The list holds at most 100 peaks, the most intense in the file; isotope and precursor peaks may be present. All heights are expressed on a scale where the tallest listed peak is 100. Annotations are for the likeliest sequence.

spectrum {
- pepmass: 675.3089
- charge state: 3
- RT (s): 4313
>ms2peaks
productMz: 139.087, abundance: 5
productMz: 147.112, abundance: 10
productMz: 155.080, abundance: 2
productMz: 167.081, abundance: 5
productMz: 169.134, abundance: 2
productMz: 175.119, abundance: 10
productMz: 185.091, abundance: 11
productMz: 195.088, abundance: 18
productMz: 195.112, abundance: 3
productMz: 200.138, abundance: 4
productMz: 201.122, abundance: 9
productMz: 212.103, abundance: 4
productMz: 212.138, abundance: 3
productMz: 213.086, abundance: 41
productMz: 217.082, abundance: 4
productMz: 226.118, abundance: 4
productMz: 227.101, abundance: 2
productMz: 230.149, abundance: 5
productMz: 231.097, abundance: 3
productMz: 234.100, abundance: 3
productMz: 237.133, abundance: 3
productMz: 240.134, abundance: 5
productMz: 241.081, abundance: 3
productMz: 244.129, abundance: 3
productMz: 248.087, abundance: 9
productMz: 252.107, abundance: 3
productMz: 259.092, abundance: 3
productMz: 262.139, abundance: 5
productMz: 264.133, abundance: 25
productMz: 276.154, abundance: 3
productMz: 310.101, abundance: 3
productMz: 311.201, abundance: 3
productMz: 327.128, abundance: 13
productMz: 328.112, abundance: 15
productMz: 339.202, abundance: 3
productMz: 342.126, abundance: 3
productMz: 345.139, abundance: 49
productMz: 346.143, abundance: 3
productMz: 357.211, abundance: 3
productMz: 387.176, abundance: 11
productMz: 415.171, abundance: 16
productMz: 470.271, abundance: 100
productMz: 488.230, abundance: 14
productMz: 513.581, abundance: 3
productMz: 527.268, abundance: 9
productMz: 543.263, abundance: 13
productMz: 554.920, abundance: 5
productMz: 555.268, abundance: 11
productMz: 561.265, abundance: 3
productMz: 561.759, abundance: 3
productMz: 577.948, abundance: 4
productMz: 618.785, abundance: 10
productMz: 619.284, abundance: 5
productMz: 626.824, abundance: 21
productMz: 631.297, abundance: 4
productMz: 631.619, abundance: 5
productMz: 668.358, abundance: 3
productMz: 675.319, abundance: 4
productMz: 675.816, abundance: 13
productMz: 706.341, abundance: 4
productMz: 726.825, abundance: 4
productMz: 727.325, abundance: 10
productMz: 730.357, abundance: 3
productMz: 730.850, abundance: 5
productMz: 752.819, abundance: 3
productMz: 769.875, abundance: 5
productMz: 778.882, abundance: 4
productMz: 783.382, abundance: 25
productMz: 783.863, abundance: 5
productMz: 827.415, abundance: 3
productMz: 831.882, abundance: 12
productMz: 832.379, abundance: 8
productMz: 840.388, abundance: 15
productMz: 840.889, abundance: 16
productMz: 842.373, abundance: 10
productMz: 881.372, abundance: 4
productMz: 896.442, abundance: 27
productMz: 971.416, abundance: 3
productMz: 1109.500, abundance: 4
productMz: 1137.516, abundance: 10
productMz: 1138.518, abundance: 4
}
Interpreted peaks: 248.087 [y2 +DN], 345.139 [y3 +P], 195.088 [b2 +HG], 252.107 [b3 +G], 415.171 [b4 +Y], 543.263 [b5 +K], 842.373 [b8 +PSD], 971.416 [b9 +E], 618.785 [b11++ +HK], 726.825 [b13++ +TD], 840.388 [b15++ +LN], 327.128 [y3-H2O], 328.112 [y3-NH3], 234.100 [b3-H2O], 831.882 [b15-NH3++], 387.176 [a4], 346.143 [y3 isotope], 619.284 [b11++ isotope], 832.379 [b15-NH3++ isotope], 840.889 [b15++ isotope]
Suggested sequence: HGGYKPSDEHKTDLNPDN
Probability correct: 99%
Modified residues: none | Monoisotopic mass: 2022.9031 Da | Stretches of unproven order: H1-G2, P6-D8, H10-K11, T12-D13, L14-N15, D17-N18

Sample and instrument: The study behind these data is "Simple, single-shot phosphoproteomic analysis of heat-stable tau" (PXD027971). Species listed for the study: Macaca mulatta and Rattus norvegicus. Recorded for this sample: material: dorsolateral prefrontal cortex; time: 19.5 years of age; age group: aged, low tau phosphorylation; extract: heat-stable fraction, TiO2 phosphopeptide enrichment. Digested with trypsin. The peptides were measured on Q Exactive.